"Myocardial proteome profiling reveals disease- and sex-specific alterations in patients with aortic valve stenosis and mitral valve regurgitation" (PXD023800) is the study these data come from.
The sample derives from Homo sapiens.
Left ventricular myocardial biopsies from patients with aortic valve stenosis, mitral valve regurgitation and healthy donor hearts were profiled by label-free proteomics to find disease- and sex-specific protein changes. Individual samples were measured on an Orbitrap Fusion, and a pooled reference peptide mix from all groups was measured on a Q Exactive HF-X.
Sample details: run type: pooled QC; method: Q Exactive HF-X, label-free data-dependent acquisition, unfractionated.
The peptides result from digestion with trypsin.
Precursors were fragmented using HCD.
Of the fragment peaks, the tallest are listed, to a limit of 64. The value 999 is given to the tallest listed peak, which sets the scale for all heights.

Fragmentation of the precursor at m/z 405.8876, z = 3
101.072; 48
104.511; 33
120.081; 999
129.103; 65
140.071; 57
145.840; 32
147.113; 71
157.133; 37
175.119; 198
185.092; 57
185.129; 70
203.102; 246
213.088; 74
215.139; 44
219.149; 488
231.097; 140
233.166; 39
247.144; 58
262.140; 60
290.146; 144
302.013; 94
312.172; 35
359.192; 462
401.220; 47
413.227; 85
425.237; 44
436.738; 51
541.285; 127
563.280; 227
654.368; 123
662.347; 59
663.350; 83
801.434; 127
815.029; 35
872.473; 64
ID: TEIAFLQTHR
Certainty: 99%
Calculated mass: 1214.6408 Da | Matched intensity: 55% | Backbone bonds with an ion: 8 of 9 | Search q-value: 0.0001 | Protein: Myomesin-3 (MYOM3, Q5VTT5) | Taxon: Homo sapiens | Order not fixed by the main ion series: T1-E2
Annotated peaks:
y1 175.12
y2 312.17
y3 413.23
y4 541.29
y5 654.37
y6 801.43
y6++ 401.22
y7 872.47
y7++ 436.74
b2 231.10
y4-H2O++ 262.14
b2-H2O 213.09
a2 203.10
internal-IA-CO 157.13
internal-IA 185.13
Imm-Q 101.07
Imm-F 120.08